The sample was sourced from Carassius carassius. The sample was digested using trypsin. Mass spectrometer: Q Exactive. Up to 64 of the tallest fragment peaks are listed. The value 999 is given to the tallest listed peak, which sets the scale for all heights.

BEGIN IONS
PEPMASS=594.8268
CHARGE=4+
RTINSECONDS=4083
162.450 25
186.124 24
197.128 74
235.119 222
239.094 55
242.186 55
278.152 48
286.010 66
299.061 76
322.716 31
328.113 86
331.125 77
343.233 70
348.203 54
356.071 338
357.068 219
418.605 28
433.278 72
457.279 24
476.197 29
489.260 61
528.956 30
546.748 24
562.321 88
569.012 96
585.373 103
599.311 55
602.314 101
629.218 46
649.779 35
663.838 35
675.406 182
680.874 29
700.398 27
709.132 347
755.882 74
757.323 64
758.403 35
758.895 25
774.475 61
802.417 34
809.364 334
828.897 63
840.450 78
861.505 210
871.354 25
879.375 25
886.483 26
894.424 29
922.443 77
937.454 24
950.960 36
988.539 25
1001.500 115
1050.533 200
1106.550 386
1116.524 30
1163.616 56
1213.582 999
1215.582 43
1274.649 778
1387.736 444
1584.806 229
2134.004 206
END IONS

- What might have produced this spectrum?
  RLEAELGAHEPAIQSVLETGKK
Posterior probability: 99%

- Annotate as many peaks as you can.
  y4+ at 433.278; b9++ at 489.260; y5+ at 562.321; b5+ at 599.311; b11++ at 602.314; y6+ at 675.406; y13++ at 700.398; b14++ at 758.403; y7+ at 774.475; b8+ at 840.450; y8+ at 861.505; b10+ at 1106.550; b12+ at 1274.649; b13+ at 1387.736; b15-H2O+ at 1584.806
Probable co-eluting peptide: LKPHLMSQDIPDDWDKNPVK [z=4] - b2+ at 242.186; y3+ at 343.233; y4+ at 457.279; y5+ at 585.373; y7+ at 886.483; y10+ at 1213.582